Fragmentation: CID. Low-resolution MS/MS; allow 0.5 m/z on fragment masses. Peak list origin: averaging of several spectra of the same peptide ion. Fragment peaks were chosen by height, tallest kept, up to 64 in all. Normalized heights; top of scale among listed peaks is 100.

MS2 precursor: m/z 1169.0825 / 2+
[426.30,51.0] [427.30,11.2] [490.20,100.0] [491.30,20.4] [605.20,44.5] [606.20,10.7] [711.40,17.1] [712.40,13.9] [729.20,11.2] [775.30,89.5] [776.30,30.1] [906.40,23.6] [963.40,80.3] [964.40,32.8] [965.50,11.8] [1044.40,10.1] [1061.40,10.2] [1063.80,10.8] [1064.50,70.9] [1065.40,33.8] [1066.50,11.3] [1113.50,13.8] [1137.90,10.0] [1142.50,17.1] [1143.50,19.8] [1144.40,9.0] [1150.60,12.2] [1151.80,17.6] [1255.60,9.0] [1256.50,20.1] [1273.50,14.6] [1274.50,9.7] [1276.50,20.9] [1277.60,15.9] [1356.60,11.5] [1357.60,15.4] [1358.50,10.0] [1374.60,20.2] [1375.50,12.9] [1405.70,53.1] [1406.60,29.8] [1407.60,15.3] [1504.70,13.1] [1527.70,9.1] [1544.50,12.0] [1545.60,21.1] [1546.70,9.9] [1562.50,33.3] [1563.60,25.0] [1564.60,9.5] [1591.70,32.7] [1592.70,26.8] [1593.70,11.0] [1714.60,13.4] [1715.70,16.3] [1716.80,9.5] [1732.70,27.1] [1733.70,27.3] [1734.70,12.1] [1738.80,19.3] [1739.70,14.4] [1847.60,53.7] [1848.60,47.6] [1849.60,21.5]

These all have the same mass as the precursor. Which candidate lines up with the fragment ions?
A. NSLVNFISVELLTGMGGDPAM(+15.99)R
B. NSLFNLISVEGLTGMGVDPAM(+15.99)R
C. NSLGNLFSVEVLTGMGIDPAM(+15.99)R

Option: C; peptide: NSLGNLFSVEVLTGMGIDPAM(+15.99)R. How many b and y ions match? 5 for A, 4 for B and 17 for C.

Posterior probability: 99%
What each peak is: 490.20 y4, 775.30 y7, 963.40 y9, 1064.50 y10, 1847.60 b18, 1405.70 y13, 1848.60 b18 isotope, 605.20 y5, 1065.40 y10 isotope, 1562.50 b15, 964.40 y9 isotope, 1591.70 y15, 776.30 y7 isotope, 1406.60 y13 isotope, 1733.70 b17 isotope, 1732.70 b17, 1592.70 y15 isotope, 1563.60 b15 isotope, 906.40 y8, 1545.60 b15-NH3, 1276.50 y12, 491.30 y4 isotope, 1374.60 b13, 1256.50 b12-NH3, 1143.50 b11-NH3, 1738.80 y16, 1142.50 b11-H2O, 1715.70 b17-NH3, 1277.60 y12 isotope, 1357.60 b13-NH3, 1273.50 b12, 1739.70 y16 isotope, 1504.70 y14, 1375.50 b13 isotope, 1356.60 b13-H2O, 729.20 b7-NH3, 606.20 y5 isotope, 1061.40 b10, 1044.40 b10-NH3, 1358.50 b13-NH3 isotope, 1546.70 b15-NH3 isotope, 1274.50 b12 isotope, 1716.80 b17-NH3 isotope, 1144.40 b11-NH3 isotope, 1255.60 b12-H2O